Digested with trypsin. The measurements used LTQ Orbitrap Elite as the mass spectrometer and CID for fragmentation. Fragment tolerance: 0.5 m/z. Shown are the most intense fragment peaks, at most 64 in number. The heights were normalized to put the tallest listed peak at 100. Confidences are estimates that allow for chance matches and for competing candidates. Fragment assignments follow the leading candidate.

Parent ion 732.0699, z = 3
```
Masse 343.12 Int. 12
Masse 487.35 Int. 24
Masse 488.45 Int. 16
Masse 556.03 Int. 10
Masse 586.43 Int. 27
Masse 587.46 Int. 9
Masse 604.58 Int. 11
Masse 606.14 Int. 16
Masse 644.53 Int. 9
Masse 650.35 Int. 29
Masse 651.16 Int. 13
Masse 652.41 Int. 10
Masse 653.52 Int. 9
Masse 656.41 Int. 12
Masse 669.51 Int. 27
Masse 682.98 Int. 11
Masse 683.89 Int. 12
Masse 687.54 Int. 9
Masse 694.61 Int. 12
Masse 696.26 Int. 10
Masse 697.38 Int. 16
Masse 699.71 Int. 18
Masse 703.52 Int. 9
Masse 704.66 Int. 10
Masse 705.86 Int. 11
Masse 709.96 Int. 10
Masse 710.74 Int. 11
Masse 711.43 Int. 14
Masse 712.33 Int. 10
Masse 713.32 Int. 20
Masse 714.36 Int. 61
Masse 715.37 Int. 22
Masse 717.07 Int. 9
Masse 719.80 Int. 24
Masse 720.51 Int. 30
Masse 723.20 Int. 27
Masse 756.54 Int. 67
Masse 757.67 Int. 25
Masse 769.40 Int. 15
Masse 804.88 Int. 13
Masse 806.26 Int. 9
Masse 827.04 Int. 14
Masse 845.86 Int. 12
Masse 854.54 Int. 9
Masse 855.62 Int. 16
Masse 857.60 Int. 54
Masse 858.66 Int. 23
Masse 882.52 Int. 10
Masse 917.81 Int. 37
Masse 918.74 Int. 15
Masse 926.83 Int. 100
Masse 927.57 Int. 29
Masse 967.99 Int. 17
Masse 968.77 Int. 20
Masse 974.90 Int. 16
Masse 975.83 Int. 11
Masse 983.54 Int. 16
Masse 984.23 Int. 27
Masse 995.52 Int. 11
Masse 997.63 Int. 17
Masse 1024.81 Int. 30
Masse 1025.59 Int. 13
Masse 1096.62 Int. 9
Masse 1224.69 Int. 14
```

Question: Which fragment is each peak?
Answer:
487.35 → y4
586.43 → y5
756.54 → y7
857.60 → y8
926.83 → y17(2+)
983.54 → y18(2+)
343.12 → b3
769.40 → b7
556.03 → b10(2+)
1224.69 → b11
669.51 → b12(2+)
719.80 → b13(2+)
804.88 → b15(2+)
854.54 → b16(2+)
967.99 → b18(2+)
1024.81 → b19(2+)
917.81 → y17-18(2+)
587.46 → y5 M+1
757.67 → y7 M+1
858.66 → y8 M+1

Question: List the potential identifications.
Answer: DLNPDDVDILNLTGLVNLLK
How sure: 99%

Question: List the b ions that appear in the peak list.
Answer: b3, b7, b10, b11, b12, b13, b15, b16, b18 and b19.

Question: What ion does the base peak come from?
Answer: The signal at m/z 926.83 is annotated y17(2+): the last 17 residues (PDDVDILNLTGLVNLLK), charge 2+.